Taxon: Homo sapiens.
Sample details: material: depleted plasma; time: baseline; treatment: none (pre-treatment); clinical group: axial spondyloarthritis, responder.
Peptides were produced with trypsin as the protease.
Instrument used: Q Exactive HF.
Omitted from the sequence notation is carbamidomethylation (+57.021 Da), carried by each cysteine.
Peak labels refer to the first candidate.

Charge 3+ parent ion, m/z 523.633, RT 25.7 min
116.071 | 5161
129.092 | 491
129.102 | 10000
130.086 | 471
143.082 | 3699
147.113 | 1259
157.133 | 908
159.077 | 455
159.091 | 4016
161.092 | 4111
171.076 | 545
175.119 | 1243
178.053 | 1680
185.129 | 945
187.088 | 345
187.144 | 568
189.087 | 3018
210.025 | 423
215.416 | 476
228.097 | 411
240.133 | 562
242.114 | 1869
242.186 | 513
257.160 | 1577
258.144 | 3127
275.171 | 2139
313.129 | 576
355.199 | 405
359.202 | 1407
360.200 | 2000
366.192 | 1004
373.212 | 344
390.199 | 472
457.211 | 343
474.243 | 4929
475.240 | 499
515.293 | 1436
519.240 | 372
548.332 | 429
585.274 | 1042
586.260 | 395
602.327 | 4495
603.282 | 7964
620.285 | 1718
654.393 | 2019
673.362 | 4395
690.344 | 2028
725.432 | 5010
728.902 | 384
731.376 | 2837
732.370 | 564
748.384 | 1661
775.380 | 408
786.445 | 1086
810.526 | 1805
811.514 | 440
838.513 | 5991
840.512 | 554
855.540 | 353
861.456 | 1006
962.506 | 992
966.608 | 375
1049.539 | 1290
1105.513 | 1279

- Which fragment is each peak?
  y1 +R = 175.12, y4 +GGA = 360.20, y5 +N = 474.24, y6 +E = 603.28, y7 +K = 731.38, y7^2 = 366.19, b2 +LA = 185.13, b6 = 654.39, b7 +A = 725.43, b8 +L = 838.51, b9 +K = 966.61, b10^2 +E = 548.33, y5-17 = 457.21, y6-18 = 585.27, y6-17 = 586.26, a2 = 157.13

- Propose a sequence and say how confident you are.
  LAARLEALKENGGAR [firm, 99%]

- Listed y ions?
  y1, y4, y5, y6 and y7.

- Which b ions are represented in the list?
  b2, b6, b7, b8, b9 and b10.